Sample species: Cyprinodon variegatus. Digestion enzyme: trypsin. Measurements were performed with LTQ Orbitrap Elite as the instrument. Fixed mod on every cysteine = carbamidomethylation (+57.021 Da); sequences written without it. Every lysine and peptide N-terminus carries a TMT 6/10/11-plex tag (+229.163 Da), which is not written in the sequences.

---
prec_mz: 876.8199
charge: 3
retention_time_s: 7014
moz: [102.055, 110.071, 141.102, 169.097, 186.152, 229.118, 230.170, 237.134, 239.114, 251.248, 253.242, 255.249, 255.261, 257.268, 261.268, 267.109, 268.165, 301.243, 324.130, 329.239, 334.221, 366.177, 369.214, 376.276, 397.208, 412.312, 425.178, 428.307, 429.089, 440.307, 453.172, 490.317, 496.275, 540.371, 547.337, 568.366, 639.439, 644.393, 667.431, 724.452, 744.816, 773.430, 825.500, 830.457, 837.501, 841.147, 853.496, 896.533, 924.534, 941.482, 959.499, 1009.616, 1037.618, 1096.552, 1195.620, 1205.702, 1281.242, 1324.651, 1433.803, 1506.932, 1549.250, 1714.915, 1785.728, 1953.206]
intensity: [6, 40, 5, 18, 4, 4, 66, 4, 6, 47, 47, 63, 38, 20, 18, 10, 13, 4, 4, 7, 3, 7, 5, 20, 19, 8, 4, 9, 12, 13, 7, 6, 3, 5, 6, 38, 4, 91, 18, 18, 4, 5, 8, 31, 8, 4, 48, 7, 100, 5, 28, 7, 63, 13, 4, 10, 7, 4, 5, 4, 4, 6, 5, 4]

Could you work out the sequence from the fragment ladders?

The precursor, m/z 876.8199 with charge state 3+, has neutral mass 2627.438 Da.

y series | from C-terminus | start H2O + H+ (19.018):
y1 376.276: +357.258 = K(+229.16)
y2 490.317: +114.041 = N
y3 547.337: +57.020 = G
y4 644.393: +97.056 = P
y5 773.430: +129.037 = E
y6 830.457: +57.027 = G
y7 959.499: +129.042 = E
y8 1096.552: +137.053 = H
y9 1195.620: +99.068 = V
y10 1324.651: +129.031 = E
Remaining mass between the last y ion and MH+: 1303.79 = a gap (residues unknown)

The b ladder begins at 1.007 (a proton) and is read from the N-terminus:
b2 440.307: +439.300 = perhaps L/I + P, after taking off the terminal +229.16 (order unknown)
b3 568.366: +128.059 = Q
b4 667.431: +99.065 = V
b5 724.452: +57.021 = G
b6 853.496: +129.044 = E
b7 924.534: +71.038 = A
b8 1037.618: +113.084 = L/I
b10 1205.702: +168.084 = perhaps A + P (order unknown)
b12 1433.803: +228.101 = perhaps D + L/I, or E + V, or M + P, or N + N (order unknown)

Joining the ladders at b 1205.702 and y 1324.651: 99.10 = V

Combined: [439.300]QVGEAL[168.084]VEVHEGEPGNK. These steps give only the mass of each gap. L is written for L/I.

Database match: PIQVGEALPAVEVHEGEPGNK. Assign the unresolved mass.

439.300: (+229.16)-PI, 439.300 by calculation
168.084: PA, 168.090 by calculation
Its calculated mass is 2627.432 Da, and the precursor gives 2627.438.

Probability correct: 99%
Fragment ions: 924.534 is b7, 644.393 is y4, 230.170 is whole tag, 1037.618 is b8, 853.496 is b6, 110.071 is imm. H, 568.366 is b3, 830.457 is y6, 959.499 is y7, 376.276 is y1, 397.208 is PAVE internal, 169.097 is PA internal, 724.452 is b5, 667.431 is b4, 440.307 is b2, 1096.552 is y8, 268.165 is PAV internal, 1205.702 is b10, 267.109 is HE internal, 825.500 is a6, 412.312 is a2, 453.172 is HEGE internal, 896.533 is a7, 1009.616 is a8, 366.177 is EVH internal, 547.337 is y3, 239.114 is HE-28 internal, 490.317 is y2, 102.055 is imm. E, 941.482 is y7-18, 141.102 is PA-28 internal, 540.371 is a3, 1433.803 is b12, 773.430 is y5, 1324.651 is y10, 229.118 is VE internal, 639.439 is a4, 1195.620 is y9, 324.130 is HEG internal, 237.134 is VH internal, 496.275 is PAVEV internal